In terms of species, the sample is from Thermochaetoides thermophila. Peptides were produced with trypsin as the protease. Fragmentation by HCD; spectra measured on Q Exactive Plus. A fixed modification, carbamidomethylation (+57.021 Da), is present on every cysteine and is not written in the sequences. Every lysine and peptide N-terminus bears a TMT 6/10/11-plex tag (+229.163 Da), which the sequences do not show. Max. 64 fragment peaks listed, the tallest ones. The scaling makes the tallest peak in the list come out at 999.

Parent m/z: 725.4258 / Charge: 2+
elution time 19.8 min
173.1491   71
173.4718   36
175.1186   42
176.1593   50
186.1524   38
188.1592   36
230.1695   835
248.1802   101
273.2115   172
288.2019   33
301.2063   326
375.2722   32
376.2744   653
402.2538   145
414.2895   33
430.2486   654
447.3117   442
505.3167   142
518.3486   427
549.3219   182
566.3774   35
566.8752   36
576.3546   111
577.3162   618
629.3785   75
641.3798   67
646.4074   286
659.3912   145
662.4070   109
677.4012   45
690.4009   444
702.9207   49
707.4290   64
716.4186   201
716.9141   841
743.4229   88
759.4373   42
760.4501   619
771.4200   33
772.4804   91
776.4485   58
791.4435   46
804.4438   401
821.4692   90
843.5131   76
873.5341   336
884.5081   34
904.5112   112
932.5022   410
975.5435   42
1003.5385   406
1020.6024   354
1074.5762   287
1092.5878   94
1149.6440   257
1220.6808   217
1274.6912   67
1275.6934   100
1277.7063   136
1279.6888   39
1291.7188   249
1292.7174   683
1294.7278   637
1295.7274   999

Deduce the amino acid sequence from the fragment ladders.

The precursor is at m/z 725.4258, its charge is 2+, and its neutral mass is 1448.837 Da.

y ladder, read from the C-terminal end, beginning with water plus a proton (19.018):
y1 376.2744: +357.2566 = K(+229.16)
y2 447.3117: +71.0373 = A
y3 518.3486: +71.0369 = A
y4 646.4074: +128.0588 = Q
y5 760.4501: +114.0427 = N
y6 873.5341: +113.0840 = L/I
y7 1020.6024: +147.0683 = F
y8 1149.6440: +129.0416 = E
From the last y ion to the intact peptide (MH+): 300.20 = A with the terminal +229.16

b ladder from the N-terminus, baseline proton = 1.007:
b1 301.2063: +300.1990 = A with the terminal +229.16
b2 430.2486: +129.0423 = E
b3 577.3162: +147.0676 = F
b4 690.4009: +113.0847 = L/I
b5 804.4438: +114.0429 = N
b6 932.5022: +128.0584 = Q
b7 1003.5385: +71.0363 = A
b8 1074.5762: +71.0377 = A
From the end of the b ladder to the whole peptide (MH+, less water): 357.26 = K(+229.16)

Result: AEFLNQAAK, 1448.839 Da (calculated). Caveat: nothing in these steps tells L from I.

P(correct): 99%
What each peak is:
* 376.2744 = y1
* 447.3117 = y2
* 518.3486 = y3
* 646.4074 = y4
* 760.4501 = y5
* 873.5341 = y6
* 1020.6024 = y7
* 1149.6440 = y8
* 301.2063 = b1
* 430.2486 = b2
* 577.3162 = b3
* 690.4009 = b4
* 804.4438 = b5
* 932.5022 = b6
* 1003.5385 = b7
* 1074.5762 = b8
* 629.3785 = y4-NH3
* 743.4229 = y5-NH3
* 273.2115 = a1
* 402.2538 = a2
* 549.3219 = a3
* 662.4070 = a4
* 776.4485 = a5
* 904.5112 = a6
* 975.5435 = a7
* 716.4186 = precursor-H2O++
* 716.9141 = precursor-NH3++
* 230.1695 = whole tag